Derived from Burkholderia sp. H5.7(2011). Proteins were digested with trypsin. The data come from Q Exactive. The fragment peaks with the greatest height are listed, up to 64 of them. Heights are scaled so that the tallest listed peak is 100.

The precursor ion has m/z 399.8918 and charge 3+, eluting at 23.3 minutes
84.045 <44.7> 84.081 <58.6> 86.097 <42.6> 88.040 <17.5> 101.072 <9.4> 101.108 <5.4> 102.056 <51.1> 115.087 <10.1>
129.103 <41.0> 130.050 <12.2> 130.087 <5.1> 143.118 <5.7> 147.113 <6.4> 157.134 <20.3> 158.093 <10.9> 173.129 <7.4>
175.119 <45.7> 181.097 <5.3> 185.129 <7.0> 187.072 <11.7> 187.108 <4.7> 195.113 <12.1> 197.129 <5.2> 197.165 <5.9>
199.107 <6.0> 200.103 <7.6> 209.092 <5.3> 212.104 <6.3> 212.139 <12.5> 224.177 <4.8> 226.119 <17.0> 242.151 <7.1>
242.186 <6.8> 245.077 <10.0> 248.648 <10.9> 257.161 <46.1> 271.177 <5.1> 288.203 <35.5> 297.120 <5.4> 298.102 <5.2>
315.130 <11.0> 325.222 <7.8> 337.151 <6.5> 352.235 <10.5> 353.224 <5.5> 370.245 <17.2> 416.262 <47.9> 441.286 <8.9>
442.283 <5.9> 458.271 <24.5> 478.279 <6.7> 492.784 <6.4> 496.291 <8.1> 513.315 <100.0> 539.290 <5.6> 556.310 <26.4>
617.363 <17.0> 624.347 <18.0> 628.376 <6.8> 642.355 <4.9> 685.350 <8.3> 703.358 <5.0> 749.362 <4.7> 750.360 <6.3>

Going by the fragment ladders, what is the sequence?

The neutral mass calculated from the precursor m/z 399.8918 and charge 3+ is 1196.654 Da.

y fragments, read from the C-terminus, starting with one water and one proton (19.018):
y1 175.119: +156.101 = R
y2 288.203: +113.084 = L/I
y3 416.262: +128.059 = Q
y4 513.315: +97.053 = P
y5 642.355: +129.040 = E
From the last y ion to the intact peptide (MH+): 555.31 = unidentified residues

b ions read from the N-terminal end; the starting point is a proton (1.007):
b2 242.186: +241.179 = a mass that would fit K + L/I
b3 370.245: +128.059 = Q
b4 441.286: +71.041 = A
b5 556.310: +115.024 = D
b6 685.350: +129.040 = E

These singly charged ions give only part of the sequence: [241.179]QADEPQLR. Read L as L or I.

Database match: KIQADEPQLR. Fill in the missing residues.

KI weighs 241.179, for the gap of 241.179.
The peptide's calculated mass is 1196.651 Da.

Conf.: very strong, 99%
Ion assignments:
  84.045 imm. E-H2O
  84.081 imm. K-NH3
  86.097 imm. L/I
  88.040 imm. D
  101.072 imm. Q
  101.108 a1+
  102.056 imm. E
  158.093 y1-NH3+
  175.119 y1+
  187.072 internal AD
  200.103 internal QA
  212.139 b4-H2O++
  224.177 b2-H2O+
  226.119 internal PQ
  242.151 internal IQ
  242.186 b2+
  245.077 internal DE
  248.648 y4-NH3++
  257.161 y4++
  271.177 y2-NH3+
  288.203 y2+
  315.130 internal QAD
  352.235 b3-H2O+
  370.245 b3+
  416.262 y3+
  441.286 b4+
  496.291 y4-NH3+
  513.315 y4+
  556.310 b5+
  624.347 y5-H2O+
  642.355 y5+
  685.350 b6+